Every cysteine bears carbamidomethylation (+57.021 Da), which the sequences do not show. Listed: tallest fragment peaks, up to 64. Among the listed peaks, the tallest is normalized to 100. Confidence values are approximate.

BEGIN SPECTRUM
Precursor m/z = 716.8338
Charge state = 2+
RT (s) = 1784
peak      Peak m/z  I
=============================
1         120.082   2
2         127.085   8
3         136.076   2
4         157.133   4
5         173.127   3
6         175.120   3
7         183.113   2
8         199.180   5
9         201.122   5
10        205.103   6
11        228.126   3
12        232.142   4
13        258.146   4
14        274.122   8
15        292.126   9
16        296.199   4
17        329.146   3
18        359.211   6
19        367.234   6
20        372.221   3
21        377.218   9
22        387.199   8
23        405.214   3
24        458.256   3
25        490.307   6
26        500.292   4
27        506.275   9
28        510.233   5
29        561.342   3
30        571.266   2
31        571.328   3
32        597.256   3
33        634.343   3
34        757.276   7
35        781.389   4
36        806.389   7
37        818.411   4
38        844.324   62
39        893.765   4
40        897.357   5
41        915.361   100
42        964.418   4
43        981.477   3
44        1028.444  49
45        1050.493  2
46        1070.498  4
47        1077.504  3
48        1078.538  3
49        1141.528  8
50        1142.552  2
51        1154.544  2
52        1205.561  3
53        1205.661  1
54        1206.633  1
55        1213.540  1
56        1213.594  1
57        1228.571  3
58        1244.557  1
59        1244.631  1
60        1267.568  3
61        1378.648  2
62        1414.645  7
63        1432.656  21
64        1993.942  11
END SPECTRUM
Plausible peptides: {"FGSILASCSYDGR": "very strong"}
Chemical formula: C61H93N17O21S
Monoisotopic mass: 1431.6453 Da
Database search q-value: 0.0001
Residues the ladder does not order: F1-G2, S7-C8, Y10-D11
Annotated peaks: {"175.120": "y1", "232.142": "y2", "510.233": "y4", "597.256": "y5", "844.324": "y7", "915.361": "y8", "1028.444": "y9", "1141.528": "y10", "571.266": "y10++", "1228.571": "y11", "292.126": "b3", "405.214": "b4", "897.357": "y8-H2O", "1267.568": "y12-H2O", "274.122": "b3-H2O", "387.199": "b4-H2O", "500.292": "b5-H2O", "571.328": "b6-H2O", "377.218": "a4", "1432.656": "prec", "173.127": "int SI-CO", "183.113": "int SI-H2O", "201.122": "int SI", "258.146": "int GSI", "120.082": "imm(F)", "136.076": "imm(Y)"}

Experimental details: The analysed material came from Actinidia chinensis. Sample details: material: extracellular vesicles from pollen; treatment: germinated pollen; medium: germination medium (10% sucrose, boric acid, calcium nitrate). Digestion enzyme: trypsin. These spectra were measured on TripleTOF 6600.